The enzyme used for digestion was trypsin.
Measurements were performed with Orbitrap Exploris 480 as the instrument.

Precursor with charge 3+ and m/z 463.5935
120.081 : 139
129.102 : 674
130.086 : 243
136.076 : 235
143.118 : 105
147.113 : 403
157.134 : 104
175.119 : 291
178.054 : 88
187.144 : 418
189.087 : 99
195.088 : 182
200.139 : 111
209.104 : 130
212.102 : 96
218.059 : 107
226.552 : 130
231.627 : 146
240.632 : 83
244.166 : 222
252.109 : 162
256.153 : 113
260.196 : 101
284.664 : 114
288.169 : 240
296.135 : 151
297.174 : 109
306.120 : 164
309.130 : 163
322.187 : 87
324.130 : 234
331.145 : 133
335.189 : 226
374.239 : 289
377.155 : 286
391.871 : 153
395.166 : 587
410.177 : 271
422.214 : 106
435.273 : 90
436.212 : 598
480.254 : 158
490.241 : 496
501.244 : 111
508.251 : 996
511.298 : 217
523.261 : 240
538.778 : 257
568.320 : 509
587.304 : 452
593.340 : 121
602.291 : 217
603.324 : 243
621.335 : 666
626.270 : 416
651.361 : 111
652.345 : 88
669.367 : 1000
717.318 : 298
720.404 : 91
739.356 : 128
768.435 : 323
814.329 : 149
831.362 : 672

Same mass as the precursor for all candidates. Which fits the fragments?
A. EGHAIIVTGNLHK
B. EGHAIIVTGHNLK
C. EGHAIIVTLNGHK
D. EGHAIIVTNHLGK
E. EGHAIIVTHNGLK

Candidate B. Matching b and y ions: 13 for A, 15 for B, 11 for C, 11 for D and 12 for E.

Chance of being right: 0.99
Fragment ions:
  147.11 y1
  260.20 y2
  374.24 y3
  511.30 y4
  256.15 y4²⁺
  568.32 y5
  284.66 y5²⁺
  669.37 y6
  335.19 y6²⁺
  768.44 y7
  324.13 b3
  395.17 b4
  508.25 b5
  621.34 b6
  720.40 b7
  129.10 y1-H2O
  130.09 y1-NH3
  651.36 y6-H2O
  652.35 y6-NH3
  593.34 y11-NH3²⁺
  306.12 b3-H2O
  377.16 b4-H2O
  490.24 b5-H2O
  603.32 b6-H2O
  296.14 a3
  480.25 a5
  195.09 GH internal
  209.10 HA internal
  252.11 HN internal
  309.13 GHN internal
  322.19 HAI internal
  410.18 TGHN internal
  422.21 GHNL internal
  435.27 HAII internal